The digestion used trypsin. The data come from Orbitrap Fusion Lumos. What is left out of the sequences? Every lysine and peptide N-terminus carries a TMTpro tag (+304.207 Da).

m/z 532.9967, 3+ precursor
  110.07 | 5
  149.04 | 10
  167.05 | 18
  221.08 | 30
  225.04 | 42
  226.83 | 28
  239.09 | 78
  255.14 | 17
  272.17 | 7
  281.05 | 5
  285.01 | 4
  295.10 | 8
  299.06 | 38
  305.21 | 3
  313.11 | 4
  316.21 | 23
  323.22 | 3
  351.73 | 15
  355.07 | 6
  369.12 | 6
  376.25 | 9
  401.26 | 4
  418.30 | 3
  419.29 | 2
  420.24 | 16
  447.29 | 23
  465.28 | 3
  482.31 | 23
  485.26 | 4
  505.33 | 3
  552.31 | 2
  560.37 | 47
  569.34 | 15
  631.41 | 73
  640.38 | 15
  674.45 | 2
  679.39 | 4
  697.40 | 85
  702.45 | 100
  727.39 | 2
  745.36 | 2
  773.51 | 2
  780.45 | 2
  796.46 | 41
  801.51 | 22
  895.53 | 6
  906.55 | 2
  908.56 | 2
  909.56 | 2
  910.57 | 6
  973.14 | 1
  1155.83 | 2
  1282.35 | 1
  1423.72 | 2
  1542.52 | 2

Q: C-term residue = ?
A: Arginine (R).

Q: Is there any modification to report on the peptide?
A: Modifications to report: none.

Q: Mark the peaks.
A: b5 702.45, y7 697.40, b4 631.41, b3 560.37, y8 796.46, y4 482.31, b2 447.29, b6 801.51, y2-NH3 255.14, y6 640.38, y5 569.34, b1 376.25, y2 272.17, y9 895.53, y7-H2O 679.39, cleaved tag 305.21, y4-NH3 465.28, a2 419.29, a5 674.45, y5-NH3 552.31

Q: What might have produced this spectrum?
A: AALAAVVGASPLPR
Confidence in the match: very high, 99%

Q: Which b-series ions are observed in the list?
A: b1, b2, b3, b4, b5 and b6.

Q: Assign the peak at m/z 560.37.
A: The ion b3 accounts for m/z 560.37: the first 3 residues (AAL), charge 1+.

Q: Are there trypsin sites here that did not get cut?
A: Missed sites: 0.

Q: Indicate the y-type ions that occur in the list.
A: y2, y4, y5, y6, y7, y8 and y9.